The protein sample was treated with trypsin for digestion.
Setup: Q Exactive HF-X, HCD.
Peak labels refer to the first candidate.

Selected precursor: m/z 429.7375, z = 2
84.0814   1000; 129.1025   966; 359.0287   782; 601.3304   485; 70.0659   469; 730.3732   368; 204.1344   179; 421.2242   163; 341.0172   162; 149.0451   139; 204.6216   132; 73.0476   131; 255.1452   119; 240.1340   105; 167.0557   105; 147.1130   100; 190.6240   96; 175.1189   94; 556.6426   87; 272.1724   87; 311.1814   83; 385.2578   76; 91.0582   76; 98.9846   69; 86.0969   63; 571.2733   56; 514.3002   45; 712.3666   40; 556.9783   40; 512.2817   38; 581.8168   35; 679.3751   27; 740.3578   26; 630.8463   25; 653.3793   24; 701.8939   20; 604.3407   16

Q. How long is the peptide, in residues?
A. 7 residues long.

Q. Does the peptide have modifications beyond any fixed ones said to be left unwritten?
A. Modifications to report: none.

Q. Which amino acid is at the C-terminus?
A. Residue: arginine (R).

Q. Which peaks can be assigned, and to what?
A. 175.1189 = y1 +R | 272.1724 = y2 +P | 385.2578 = y3 +L | 514.3002 = y4 +E | 601.3304 = y5 +S | 730.3732 = y6 +E | 255.1452 = y2-NH3 | 712.3666 = y6-H2O | 240.1340 = b2-H2O | 421.2242 = p-NH3²⁺ | 70.0659 = immonium P | 84.0814 = immonium K-NH3 | 86.0969 = immonium L/I

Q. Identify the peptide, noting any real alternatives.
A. KESELPR
Confidence: confident

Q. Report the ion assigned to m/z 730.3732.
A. The ion y6 accounts for m/z 730.3732: the last 6 residues (ESELPR), charge 1+.